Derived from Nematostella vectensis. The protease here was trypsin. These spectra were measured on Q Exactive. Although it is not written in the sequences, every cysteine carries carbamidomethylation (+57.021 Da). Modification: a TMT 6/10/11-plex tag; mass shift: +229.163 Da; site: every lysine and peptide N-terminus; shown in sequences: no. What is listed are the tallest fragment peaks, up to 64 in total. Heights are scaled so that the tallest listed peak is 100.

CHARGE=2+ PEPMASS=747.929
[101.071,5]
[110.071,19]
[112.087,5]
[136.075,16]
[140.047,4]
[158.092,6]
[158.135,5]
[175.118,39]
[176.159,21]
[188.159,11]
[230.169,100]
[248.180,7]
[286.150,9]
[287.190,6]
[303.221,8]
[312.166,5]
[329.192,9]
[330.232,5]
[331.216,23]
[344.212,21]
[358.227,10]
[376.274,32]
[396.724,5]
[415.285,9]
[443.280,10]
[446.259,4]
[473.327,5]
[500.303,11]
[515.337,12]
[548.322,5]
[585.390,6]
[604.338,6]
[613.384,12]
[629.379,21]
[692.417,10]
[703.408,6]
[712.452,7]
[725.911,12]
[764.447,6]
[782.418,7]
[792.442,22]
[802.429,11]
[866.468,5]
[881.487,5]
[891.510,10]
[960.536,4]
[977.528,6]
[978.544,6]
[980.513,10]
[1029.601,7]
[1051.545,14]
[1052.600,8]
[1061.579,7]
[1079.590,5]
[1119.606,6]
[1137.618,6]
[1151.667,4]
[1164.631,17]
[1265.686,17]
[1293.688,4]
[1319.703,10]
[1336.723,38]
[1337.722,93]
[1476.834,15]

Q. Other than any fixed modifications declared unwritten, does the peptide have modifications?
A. Modifications to report: none.

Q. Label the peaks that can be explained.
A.
- 175.118: y1 +R
- 604.338: y5
- 703.408: y6 +V
- 866.468: y7 +Y
- 980.513: y8 +N
- 1051.545: y9 +A
- 1164.631: y10 +L
- 331.216: b1 +T
- 515.337: b3 +LA
- 629.379: b4 +N
- 792.442: b5 +Y
- 891.510: b6 +V
- 978.544: b7 +S
- 1079.590: b8 +T
- 158.092: y1-NH3
- 286.150: y2-NH3
- 960.536: b7-H2O
- 1061.579: b8-H2O
- 303.221: a1
- 764.447: a5
- 101.071: immonium Q
- 112.087: immonium R-NH3
- 136.075: immonium Y
- 230.169: tag ion

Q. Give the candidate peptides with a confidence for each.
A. TLANYVSTLQR
Confidence: almost certain, 99%

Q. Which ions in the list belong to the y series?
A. y1, y5, y6, y7, y8, y9 and y10.

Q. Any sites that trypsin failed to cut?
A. Missed sites: 0.